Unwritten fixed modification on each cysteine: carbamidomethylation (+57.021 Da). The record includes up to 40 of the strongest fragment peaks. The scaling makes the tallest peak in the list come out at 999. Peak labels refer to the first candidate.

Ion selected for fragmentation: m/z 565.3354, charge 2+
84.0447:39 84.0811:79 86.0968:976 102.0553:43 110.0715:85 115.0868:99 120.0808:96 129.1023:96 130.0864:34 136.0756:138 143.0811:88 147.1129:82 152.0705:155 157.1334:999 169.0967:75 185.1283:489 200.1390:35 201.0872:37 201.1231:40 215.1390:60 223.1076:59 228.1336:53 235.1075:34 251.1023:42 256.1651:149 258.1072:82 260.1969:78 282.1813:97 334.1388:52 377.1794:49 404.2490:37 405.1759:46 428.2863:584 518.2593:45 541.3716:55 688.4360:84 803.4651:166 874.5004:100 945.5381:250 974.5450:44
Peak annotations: 84.0811 is imm. K-NH3 | 86.0968 is imm. L/I | 115.0868 is internal AA-CO | 120.0808 is imm. F | 129.1023 is y1-H2O | 130.0864 is y1-NH3 | 143.0811 is internal AA | 147.1129 is y1 | 157.1334 is a2 | 169.0967 is internal PA | 185.1283 is b2 | 256.1651 is b3 | 258.1072 is internal AAD | 260.1969 is y2 | 282.1813 is internal LPA | 334.1388 is internal ADF | 405.1759 is internal AADF | 428.2863 is y4 | 541.3716 is y5 | 688.4360 is y6 | 803.4651 is y7 | 874.5004 is y8 | 945.5381 is y9
Top candidate: AIAADFLPALK
Posterior probability: 0.99
Mods: none | Monoisotopic mass: 1128.6543 Da | Precursor error: +1.7 ppm | Intensity explained: 83% | Backbone bonds with an ion: 8 of 10 | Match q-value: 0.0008 | Source protein: Gamma-glutamyl phosphate reductase (proA, E6MEM2) | Protein positions: 266-276 | Measured neutral mass: 1128.656 Da | Order not shown by the fragments: A1-I2, P8-A9

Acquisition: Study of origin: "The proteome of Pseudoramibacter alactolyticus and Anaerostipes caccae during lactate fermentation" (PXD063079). Species in the dataset: Anaerostipes caccae and Pseudoramibacter alactolyticus. Sample details: material: cells; time: mid-exponential phase. Peptides were generated by digestion with trypsin. For these measurements the instrument was Q Exactive and fragmentation was done by HCD.